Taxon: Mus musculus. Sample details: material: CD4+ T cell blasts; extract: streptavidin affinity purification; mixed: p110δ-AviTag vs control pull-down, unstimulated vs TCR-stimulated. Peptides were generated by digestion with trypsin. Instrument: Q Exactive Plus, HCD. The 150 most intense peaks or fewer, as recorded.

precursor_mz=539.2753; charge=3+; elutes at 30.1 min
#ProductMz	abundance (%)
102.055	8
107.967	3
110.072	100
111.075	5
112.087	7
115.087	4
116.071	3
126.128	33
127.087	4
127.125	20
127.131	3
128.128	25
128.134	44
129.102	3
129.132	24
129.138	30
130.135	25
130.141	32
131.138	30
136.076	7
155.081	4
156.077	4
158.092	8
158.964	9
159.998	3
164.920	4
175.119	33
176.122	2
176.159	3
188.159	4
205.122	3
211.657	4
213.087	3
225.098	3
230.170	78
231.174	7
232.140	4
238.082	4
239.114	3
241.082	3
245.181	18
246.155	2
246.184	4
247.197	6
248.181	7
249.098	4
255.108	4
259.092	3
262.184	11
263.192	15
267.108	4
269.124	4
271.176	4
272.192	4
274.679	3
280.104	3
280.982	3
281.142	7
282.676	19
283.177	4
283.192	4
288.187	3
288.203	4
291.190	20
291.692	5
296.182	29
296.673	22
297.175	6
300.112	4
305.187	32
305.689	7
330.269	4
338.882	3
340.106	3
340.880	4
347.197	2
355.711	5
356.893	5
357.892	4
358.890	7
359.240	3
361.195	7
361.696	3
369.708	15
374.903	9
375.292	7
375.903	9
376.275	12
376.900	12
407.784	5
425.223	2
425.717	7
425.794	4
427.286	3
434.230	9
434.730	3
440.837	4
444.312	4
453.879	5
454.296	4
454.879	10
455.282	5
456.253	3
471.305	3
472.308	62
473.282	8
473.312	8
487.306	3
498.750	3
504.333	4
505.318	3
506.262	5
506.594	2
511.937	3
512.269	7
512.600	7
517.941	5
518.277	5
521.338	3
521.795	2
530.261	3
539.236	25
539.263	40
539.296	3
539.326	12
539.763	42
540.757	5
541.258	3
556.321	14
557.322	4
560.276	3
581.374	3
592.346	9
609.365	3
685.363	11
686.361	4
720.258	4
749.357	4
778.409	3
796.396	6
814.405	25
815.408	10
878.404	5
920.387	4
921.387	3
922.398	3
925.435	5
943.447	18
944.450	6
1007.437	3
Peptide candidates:
1) K[TMT6plex]NHEEEM[Oxidation]NALR [weak]
2) [TMT6plex]-KNHEEEM[Oxidation]NALR [very weak]
Measured neutral mass: 1614.804 Da
Peak identities under the best match: [(102.055, "imm(E)"), (110.072, "imm(H)"), (111.075, "imm(H)+i"), (112.087, "imm(R-17)"), (126.128, "reporter ion"), (127.125, "reporter ion"), (127.131, "reporter ion"), (128.128, "reporter ion"), (128.134, "reporter ion"), (129.132, "reporter ion"), (129.138, "reporter ion"), (130.135, "reporter ion"), (130.141, "reporter ion"), (131.138, "reporter ion"), (158.092, "y1-17"), (175.119, "y1"), (176.122, "y1+i"), (230.170, "whole tag"), (231.174, "whole tag+i"), (239.114, "internal HE-28"), (241.082, "internal EE-18"), (249.098, "internal HE-18"), (259.092, "internal EE"), (267.108, "internal HE"), (271.176, "y2-17"), (288.203, "y2"), (296.182, "b3-18(2+)"), (296.673, "b3-17(2+)"), (297.175, "b3-17(2+)+i"), (305.187, "b3(2+)"), (305.689, "b3(2+)+i"), (330.269, "a1"), (359.240, "y3"), (361.195, "b4-17(2+)"), (361.696, "b4-17(2+)+i"), (369.708, "b4(2+)"), (425.223, "b5-18(2+)"), (425.717, "b5-17(2+)"), (434.230, "b5(2+)"), (434.730, "b5(2+)+i"), (444.312, "a2"), (454.296, "b2-18"), (455.282, "b2-17"), (456.253, "y4-17"), (472.308, "b2"), (473.282, "y4"), (473.312, "b2+i"), (498.750, "b6(2+)"), (517.941, "parent-64(3+)"), (518.277, "parent-64(3+)+i"), (556.321, "y5-64"), (557.322, "y5-64+i"), (581.374, "a3"), (592.346, "b3-17"), (609.365, "b3"), (685.363, "y6-64"), (686.361, "y6-64+i"), (749.357, "y6"), (814.405, "y7-64"), (815.408, "y7-64+i"), (878.404, "y7"), (943.447, "y8-64"), (944.450, "y8-64+i"), (1007.437, "y8")]